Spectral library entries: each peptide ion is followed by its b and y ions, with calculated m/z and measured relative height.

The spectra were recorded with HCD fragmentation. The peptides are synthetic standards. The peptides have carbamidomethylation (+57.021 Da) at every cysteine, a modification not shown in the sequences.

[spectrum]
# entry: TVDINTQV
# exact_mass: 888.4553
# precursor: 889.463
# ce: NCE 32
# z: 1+
            m/e    Relative (%)      assignment
===============================================
        201.123              50              b2
        246.145              20              y2
        316.150             100              b3
        347.193              11              y3
        429.234              12              b4
        461.235               6              y4
        543.277               8              b5
        574.320               2              y5
        644.325               7              b6

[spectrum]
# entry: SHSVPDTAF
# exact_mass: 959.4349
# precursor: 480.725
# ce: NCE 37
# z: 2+
            m/e    Relative (%)      assignment
===============================================
        166.086             100              y1
        225.098              45              b2
        237.123              12              y2
        254.629               2            b5^2
        312.130              34              b3
        362.667               1            b7^2
        411.199              42              b4
        437.209               1            y8^2
        623.278              13              b6
        724.326               6              b7

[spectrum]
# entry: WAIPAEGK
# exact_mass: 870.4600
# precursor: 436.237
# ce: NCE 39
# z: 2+
            m/e    Relative (%)      assignment
===============================================
        147.113              13              y1
        204.134              40              y2
        251.137               4            y5^2
        258.124              43              b2
        333.177              30              y3
        404.214              24              y4
        501.267             100              y5
        614.351               9              y6
        685.388               2              y7